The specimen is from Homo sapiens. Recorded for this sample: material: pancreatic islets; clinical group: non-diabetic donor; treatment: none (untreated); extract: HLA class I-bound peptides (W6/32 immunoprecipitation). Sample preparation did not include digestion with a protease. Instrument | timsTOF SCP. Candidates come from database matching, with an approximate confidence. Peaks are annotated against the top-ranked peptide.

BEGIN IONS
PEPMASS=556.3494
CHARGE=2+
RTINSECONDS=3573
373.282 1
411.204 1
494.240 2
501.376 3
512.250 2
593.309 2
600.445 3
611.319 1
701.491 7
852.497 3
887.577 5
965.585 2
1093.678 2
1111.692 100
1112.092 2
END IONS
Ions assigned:
* 373.28 = y(3)
* 501.38 = y(4)
* 600.45 = y(5)
* 512.25 = b(4)
* 611.32 = b(5)
* 852.50 = b(7)
* 965.59 = b(8)
* 494.24 = b(4)-H2O
* 593.31 = b(5)-H2O
* 1111.69 = precursor
ID: INHFVKLLK
Posterior probability: 0.85
Other contenders: none
Modifications: none; Chemical formula: C54H90N14O11; Matched intensity: 88%; From protein: DNA transposase THAP9 (THAP9, Q9H5L6); Location: 829-837; Protein's organism: Homo sapiens; Neutral mass: 1110.684 Da; Order not fixed by the main ion series: I1-F4